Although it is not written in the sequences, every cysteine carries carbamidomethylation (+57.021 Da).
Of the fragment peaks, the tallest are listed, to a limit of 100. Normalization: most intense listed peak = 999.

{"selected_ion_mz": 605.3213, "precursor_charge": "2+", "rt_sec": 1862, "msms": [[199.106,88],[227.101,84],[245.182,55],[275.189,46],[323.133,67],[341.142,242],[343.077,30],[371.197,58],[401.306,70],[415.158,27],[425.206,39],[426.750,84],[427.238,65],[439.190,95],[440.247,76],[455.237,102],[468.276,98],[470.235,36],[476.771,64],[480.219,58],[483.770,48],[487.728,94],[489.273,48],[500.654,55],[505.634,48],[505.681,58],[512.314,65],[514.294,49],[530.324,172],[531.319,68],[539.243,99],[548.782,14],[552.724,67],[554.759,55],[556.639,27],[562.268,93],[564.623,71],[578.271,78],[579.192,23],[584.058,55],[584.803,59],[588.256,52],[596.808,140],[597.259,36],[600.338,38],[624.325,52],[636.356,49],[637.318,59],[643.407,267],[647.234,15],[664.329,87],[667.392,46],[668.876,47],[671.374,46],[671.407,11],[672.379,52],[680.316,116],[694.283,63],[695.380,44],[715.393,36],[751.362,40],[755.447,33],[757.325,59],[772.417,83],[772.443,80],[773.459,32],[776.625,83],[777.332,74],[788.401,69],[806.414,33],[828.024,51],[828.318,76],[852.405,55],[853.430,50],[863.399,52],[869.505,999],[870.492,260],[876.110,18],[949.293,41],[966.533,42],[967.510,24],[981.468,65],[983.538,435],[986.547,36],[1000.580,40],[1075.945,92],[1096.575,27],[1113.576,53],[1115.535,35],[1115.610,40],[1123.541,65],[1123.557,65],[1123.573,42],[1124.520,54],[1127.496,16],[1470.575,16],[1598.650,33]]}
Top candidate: PENPEIELLR
P(correct): 99%
Chemical formula: C53H88N14O18; Intensity explained: 38%; Observed mass: 1208.628 Da; Residues the ladder does not order: P1-E2, E7-R10
Peak identities: 199.106 a2+; 227.101 b2+; 323.133 b3-H2O+; 341.142 b3+; 483.770 y8-NH3++; 512.314 y4-H2O+; 530.324 y4+; 596.808 precursor-NH3++; 643.407 y5+; 680.316 b6+; 772.443 y6+; 869.505 y7+; 983.538 y8+

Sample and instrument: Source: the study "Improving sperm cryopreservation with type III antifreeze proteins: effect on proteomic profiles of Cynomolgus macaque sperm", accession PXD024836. Conditions of this sample: organism: Macaca fascicularis; material: sperm. enzyme=trypsin. The experiment used timsTOF Pro as its mass spectrometer.